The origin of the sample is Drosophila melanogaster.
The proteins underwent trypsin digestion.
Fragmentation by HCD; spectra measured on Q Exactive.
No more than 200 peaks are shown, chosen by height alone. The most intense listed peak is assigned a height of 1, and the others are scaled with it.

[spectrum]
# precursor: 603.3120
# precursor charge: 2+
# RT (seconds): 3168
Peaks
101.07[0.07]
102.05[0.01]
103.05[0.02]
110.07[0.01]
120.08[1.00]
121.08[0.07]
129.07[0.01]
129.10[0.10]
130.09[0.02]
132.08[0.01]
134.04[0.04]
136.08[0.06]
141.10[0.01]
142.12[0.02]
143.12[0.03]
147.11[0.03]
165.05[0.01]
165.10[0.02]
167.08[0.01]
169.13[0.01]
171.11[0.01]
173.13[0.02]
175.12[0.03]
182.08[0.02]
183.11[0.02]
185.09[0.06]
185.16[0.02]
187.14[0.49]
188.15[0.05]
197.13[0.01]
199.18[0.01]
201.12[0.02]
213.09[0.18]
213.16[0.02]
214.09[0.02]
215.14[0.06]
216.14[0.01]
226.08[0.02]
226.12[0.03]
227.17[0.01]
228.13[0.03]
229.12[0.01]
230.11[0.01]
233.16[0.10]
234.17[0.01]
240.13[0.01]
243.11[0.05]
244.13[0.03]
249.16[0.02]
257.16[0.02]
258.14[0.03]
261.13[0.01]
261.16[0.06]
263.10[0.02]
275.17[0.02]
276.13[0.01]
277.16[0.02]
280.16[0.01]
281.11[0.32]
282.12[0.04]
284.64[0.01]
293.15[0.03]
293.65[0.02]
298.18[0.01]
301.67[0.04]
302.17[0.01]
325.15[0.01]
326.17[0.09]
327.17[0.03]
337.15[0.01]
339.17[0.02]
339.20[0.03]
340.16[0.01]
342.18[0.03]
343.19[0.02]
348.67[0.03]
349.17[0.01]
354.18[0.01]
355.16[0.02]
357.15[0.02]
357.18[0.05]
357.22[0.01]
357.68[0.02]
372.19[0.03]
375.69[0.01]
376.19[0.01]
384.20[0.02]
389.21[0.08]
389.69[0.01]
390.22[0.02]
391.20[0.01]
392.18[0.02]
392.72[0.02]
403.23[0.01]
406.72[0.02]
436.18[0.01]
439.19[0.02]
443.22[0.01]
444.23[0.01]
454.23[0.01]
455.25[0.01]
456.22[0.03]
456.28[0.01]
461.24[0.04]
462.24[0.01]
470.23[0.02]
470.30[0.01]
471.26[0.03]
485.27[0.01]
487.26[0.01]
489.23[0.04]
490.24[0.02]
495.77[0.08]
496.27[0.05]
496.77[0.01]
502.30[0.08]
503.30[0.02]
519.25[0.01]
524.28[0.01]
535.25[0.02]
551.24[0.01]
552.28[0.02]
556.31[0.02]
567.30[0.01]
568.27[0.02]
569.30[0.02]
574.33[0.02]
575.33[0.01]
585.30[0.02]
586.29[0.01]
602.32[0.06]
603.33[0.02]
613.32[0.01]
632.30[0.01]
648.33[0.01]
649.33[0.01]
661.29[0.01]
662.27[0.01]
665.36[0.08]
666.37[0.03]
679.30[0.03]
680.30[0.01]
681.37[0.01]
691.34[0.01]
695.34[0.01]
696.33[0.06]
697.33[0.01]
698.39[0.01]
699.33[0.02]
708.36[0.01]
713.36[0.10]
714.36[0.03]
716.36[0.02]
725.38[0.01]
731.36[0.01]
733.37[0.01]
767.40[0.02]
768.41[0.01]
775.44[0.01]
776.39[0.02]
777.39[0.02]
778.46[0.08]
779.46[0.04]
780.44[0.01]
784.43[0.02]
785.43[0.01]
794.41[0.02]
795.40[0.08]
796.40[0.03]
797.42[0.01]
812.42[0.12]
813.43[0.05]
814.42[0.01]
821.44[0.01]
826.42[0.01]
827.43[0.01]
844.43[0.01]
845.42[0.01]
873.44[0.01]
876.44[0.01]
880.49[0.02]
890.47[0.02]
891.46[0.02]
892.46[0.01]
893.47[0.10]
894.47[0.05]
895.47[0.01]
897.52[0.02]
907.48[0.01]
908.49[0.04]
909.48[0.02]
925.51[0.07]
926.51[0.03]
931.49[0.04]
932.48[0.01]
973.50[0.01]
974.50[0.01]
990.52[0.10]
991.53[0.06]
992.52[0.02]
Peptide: DKLNNQVLFD
Match confidence: 0.99
Calculated monoisotopic mass: 1204.6088 Da | Species: Drosophila melanogaster | Neutral mass: 1204.609 Da | Peptide ends: one end was not made by the enzyme | Residues whose order the peaks leave open: D1-K2
Identified fragments:
134.04: y1
281.11: y2
244.13: b2
357.22: b3
471.26: b4
585.30: b5
293.15: b5++
713.36: b6
357.18: b6++
812.42: b7
406.72: b7++
925.51: b8
263.10: y2-H2O
376.19: y3-H2O
226.12: b2-H2O
339.20: b3-H2O
454.23: b4-NH3
568.27: b5-NH3
284.64: b5-NH3++
695.34: b6-H2O
696.33: b6-NH3
348.67: b6-NH3++
794.41: b7-H2O
795.40: b7-NH3
908.49: b8-NH3
784.43: a7
185.16: int(VL-CO)
213.16: int(VL)
228.13: int(LN)
233.16: int(LF-CO)
243.11: int(NQ)
261.16: int(LF)
342.18: int(LNN)
357.15: int(NNQ)
456.22: int(NNQV)
470.23: int(LNNQ)
101.07: Q immonium
120.08: F immonium
121.08: F immonium M+1
234.17: int(LF-CO) M+1
282.12: y2 M+1
293.65: b5++ M+1
349.17: b6-NH3++ M+1
357.68: b6++ M+1
697.33: b6-NH3 M+1
714.36: b6 M+1
785.43: a7 M+1
796.40: b7-NH3 M+1
813.43: b7 M+1
926.51: b8 M+1